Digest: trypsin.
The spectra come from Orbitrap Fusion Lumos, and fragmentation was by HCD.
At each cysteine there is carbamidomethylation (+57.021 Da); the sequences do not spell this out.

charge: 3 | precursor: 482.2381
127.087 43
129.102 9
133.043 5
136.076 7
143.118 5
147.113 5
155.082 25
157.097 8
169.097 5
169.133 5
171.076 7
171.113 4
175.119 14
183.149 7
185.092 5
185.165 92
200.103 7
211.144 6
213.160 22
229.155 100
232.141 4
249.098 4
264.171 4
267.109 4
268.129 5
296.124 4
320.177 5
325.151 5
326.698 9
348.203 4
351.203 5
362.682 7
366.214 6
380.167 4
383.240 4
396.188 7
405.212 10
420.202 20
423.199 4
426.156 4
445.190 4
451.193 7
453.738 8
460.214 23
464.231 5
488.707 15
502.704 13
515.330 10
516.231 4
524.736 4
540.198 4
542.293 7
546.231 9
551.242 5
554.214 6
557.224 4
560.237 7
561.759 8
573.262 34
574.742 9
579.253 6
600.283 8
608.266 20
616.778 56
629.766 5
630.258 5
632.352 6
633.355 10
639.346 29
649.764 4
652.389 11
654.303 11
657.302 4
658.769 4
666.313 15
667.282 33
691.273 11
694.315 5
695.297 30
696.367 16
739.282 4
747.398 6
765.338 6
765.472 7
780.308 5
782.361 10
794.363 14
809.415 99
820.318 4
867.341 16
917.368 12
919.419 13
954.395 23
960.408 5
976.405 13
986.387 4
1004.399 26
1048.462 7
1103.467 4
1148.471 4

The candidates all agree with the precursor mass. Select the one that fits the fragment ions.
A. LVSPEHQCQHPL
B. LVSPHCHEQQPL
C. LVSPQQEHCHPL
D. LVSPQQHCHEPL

A, sequence LVSPEHQCQHPL. Totals of matched b and y ions: 13 for A, 8 for B, 9 for C and 8 for D.

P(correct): 0.99
Peak identities: 229.155 (y(2)); 366.214 (y(3)); 654.303 (y(5)); 782.361 (y(6)); 919.419 (y(7)); 460.214 (y(7) 2+); 1048.462 (y(8)); 524.736 (y(8) 2+); 573.262 (y(9) 2+); 616.778 (y(10) 2+); 666.313 (y(11) 2+); 213.160 (b(2)); 657.302 (b(11) 2+); 211.144 (y(2)-H2O); 348.203 (y(3)-H2O); 765.338 (y(6)-NH3); 608.266 (y(10)-NH3 2+); 185.165 (a(2)); 426.156 (internal HQC); 451.193 (internal SPEH); 554.214 (internal HQCQ); 780.308 (internal PEHQCQ); 133.043 (imm. C(cam))